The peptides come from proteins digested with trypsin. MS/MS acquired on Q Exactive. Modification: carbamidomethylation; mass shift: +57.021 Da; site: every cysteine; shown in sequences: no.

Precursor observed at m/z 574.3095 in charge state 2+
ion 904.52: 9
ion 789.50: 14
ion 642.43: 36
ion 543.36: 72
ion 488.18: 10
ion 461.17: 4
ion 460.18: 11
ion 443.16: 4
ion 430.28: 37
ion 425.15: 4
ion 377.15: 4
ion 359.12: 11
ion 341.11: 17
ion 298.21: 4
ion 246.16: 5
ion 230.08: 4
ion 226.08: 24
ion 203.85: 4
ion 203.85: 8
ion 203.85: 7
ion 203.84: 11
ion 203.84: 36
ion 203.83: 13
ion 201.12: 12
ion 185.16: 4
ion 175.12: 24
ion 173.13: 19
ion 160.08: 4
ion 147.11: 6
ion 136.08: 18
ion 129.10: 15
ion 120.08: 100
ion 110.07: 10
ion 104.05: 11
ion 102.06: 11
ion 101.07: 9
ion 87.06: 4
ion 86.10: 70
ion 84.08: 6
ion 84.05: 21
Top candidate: ENDFVLALAR (confidence 0.99)
Mods: none; Molecular formula: C51H82N14O16; Calculated monoisotopic mass: 1146.6033 Da; Precursor error: +1.0 ppm; Cleavages seen: 7 of 9; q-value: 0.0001; Order taken from the database: E1-N2, A7-L8
Ion assignments:
ion 904.52: 9 "y8+"
ion 789.50: 14 "y7+"
ion 642.43: 36 "y6+"
ion 543.36: 72 "y5+"
ion 488.18: 10 "b4-H2O+"
ion 461.17: 4 "n/a"
ion 460.18: 11 "n/a"
ion 443.16: 4 "n/a"
ion 430.28: 37 "y4+"
ion 425.15: 4 "n/a"
ion 377.15: 4 "internal NDF"
ion 359.12: 11 "b3+"
ion 341.11: 17 "b3-H2O+"
ion 298.21: 4 "internal LAL"
ion 246.16: 5 "y2+"
ion 230.08: 4 "internal ND"
ion 226.08: 24 "b2-H2O+"
ion 203.85: 4 "n/a"
ion 203.85: 8 "n/a"
ion 203.85: 7 "n/a"
ion 203.84: 11 "n/a"
ion 203.84: 36 "n/a"
ion 203.83: 13 "n/a"
ion 201.12: 12 "n/a"
ion 185.16: 4 "n/a"
ion 175.12: 24 "y1+"
ion 173.13: 19 "n/a"
ion 160.08: 4 "n/a"
ion 147.11: 6 "n/a"
ion 136.08: 18 "n/a"
ion 129.10: 15 "n/a"
ion 120.08: 100 "Imm-F"
ion 110.07: 10 "n/a"
ion 104.05: 11 "n/a"
ion 102.06: 11 "a1+"
ion 101.07: 9 "n/a"
ion 87.06: 4 "Imm-N"
ion 86.10: 70 "Imm-L/I"
ion 84.08: 6 "n/a"
ion 84.05: 21 "Imm-E-H2O"